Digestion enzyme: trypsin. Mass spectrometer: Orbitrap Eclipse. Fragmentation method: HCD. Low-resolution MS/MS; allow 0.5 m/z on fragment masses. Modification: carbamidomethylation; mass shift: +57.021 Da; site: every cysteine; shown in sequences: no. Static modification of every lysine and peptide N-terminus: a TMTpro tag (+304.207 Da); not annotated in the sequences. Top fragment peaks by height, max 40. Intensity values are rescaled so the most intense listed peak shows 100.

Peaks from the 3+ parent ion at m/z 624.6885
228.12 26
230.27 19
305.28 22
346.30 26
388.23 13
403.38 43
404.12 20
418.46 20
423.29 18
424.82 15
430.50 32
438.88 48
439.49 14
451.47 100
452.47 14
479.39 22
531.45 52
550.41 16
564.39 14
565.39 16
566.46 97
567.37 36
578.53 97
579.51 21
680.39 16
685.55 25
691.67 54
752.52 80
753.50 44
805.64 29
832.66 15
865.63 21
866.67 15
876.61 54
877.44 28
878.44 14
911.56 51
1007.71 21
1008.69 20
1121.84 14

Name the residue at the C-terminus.
Lysine, i.e. K.

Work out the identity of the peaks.
346.30: b4++ | 403.38: b5++ | 438.88: b6++ | 451.47: y1+ | 452.47: y1+ 13C | 479.39: b2+ | 550.41: a3+ | 566.46: y2+ | 567.37: y2+ 13C | 578.53: b3+ | 579.51: b3+ 13C | 691.67: b4+ | 752.52: y3+ | 753.50: y3+ 13C | 805.64: b5+ | 865.63: y4+ | 866.67: y4+ 13C | 876.61: b6+ | 877.44: b6+ 13C | 1007.71: b7+

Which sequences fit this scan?
SSVINAMLWDK
Reliability: secure

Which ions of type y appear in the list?
y1, y2, y3 and y4.

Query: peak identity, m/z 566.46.
The peak at m/z 566.46 is y2+: the last 2 residues (DK), charge 1+.

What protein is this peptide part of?
Mitofusin-1 (Mfn1, Q811U4), residues 89 to 99.

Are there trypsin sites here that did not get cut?
Missed sites: 0.